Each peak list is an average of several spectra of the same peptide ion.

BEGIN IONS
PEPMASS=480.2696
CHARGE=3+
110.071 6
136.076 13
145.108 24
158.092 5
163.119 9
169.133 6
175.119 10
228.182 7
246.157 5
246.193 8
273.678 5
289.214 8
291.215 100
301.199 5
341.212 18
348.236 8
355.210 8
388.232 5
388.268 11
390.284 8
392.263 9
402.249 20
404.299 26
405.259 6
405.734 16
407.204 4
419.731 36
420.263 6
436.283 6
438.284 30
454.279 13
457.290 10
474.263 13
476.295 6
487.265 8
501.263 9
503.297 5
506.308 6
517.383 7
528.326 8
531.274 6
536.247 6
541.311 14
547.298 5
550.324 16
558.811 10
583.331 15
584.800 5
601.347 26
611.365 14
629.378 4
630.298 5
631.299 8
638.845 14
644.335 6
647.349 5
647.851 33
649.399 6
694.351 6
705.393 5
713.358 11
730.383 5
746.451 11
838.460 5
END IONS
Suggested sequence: (itraq4)-EK(itraq4)YEYFK(itraq4), 99%
Formula: C61[13C]9H103N12[15N]3O17; Calculated monoisotopic mass: 1437.7869 Da; Bond coverage: 6 of 6
Assignments: y1 at 291.215, b4++ at 419.731, y2 at 438.284, y3 at 601.347, cleaved tag at 145.108, y6++ at 583.331, p-H2O+++ at 474.263, immonium Y at 136.076, y4-NH3 at 713.358, b5++ at 501.263, b3++ at 355.210, a1 at 246.157, b4 at 838.460, b2++ at 273.678, y4 at 730.383

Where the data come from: Sample from Plasmodium falciparum. Precursors were fragmented using HCD.